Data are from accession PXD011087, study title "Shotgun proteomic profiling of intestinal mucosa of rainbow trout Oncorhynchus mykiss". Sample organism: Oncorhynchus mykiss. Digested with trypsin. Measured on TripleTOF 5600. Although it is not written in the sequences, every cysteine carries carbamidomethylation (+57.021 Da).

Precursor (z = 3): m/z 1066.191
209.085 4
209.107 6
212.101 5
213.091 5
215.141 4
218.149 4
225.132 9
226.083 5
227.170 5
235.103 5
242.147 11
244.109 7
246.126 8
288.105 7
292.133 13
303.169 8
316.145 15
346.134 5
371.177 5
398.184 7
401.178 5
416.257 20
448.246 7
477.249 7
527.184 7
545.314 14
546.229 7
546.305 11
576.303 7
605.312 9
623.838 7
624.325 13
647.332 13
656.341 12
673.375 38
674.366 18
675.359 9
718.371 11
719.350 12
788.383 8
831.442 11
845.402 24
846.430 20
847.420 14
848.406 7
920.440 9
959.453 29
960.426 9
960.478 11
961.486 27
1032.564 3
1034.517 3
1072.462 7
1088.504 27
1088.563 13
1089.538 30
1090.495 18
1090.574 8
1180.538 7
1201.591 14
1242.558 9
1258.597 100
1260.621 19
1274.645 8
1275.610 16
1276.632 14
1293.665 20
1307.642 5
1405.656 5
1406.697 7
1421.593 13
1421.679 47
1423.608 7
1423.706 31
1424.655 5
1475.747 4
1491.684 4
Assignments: int NP (212.101), b2 (242.147), int GW (244.109), y3 (416.257), y4 (545.314), b6 (647.332), y5-NH3 (656.341), y5 (673.375), b7 (718.371), y6 (788.383), b8 (831.442), y7 (845.402), y8 (959.453), b9 (960.478), b17-NH3^2 (961.486), y9 (1088.504), b11 (1088.563), y10 (1201.591), y11 (1258.597), b12 (1274.645), y22^2 (1275.610), b13 (1421.679)
Peptide: LQNPGHALEAGWFLLQYGLENGDQELQR 99%
PTMs: none
Molecular formula: C143H214N40O44
Calculated monoisotopic mass: 3195.5738 Da
Intensity explained: 47%
Cleavages seen: 17 of 27
Stretches of unproven order: L1-Q2, N3-H6, A10-G11, L14-Y17, L26-R28